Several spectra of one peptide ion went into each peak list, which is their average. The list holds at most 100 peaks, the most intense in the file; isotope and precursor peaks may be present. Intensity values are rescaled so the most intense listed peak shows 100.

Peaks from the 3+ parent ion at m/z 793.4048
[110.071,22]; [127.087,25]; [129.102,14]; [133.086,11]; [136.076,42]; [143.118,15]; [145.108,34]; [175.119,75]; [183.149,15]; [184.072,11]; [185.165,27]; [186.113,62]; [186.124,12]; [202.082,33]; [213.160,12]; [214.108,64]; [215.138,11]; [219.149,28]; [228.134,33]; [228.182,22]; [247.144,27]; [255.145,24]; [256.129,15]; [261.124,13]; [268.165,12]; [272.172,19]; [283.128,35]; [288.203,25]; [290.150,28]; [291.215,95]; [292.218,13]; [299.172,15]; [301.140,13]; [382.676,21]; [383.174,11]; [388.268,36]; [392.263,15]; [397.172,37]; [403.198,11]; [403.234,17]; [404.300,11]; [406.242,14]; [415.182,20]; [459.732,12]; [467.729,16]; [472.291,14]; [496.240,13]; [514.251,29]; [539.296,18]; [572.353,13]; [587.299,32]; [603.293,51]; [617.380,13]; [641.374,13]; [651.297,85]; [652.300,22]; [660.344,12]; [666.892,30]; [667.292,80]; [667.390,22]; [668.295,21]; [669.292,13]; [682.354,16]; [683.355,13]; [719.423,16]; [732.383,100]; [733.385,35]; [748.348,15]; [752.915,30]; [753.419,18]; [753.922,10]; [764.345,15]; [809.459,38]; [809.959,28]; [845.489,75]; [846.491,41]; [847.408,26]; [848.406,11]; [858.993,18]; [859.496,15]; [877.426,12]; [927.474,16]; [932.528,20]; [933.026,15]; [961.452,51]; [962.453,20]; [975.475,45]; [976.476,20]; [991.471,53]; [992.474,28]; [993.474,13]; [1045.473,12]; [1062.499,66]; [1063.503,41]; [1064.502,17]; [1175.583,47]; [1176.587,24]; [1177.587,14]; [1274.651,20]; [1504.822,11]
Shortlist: {"(+144.10)-M(+15.99)M(+15.99)LDPLGGIVITNDGNC(+57.02)ILR": "firm, 99%"}
Mods: an iTRAQ 4-plex tag on the N-terminus, oxidation on M1, oxidation on M2 and carbamidomethylation on C17
Intensity explained: 36%
Bond coverage: 12 of 19
Peaks accounted for: whole tag at 145.108, y1 at 175.119, internal LGG at 228.134, internal PLG at 268.165, y2 at 288.203, b4-CH4SO at 603.293, b4 at 667.292, b4 M+1 at 668.295, b4 M+2 at 669.292, y6 at 732.383, y6 M+1 at 733.385, b5 at 764.345, y7 at 847.408, y7 M+1 at 848.406, b6 at 877.426, b8-CH4SO at 927.474, y8 at 961.452, y8 M+1 at 962.453, b8 at 991.471, b8 M+1 at 992.474, b8 M+2 at 993.474, y9-NH3 at 1045.473, y9 at 1062.499, y9 M+1 at 1063.503, y9 M+2 at 1064.502, y10 at 1175.583, y10 M+1 at 1176.587, y10 M+2 at 1177.587, y11 at 1274.651

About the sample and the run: Species of origin: Plasmodium falciparum. Fragmented by HCD.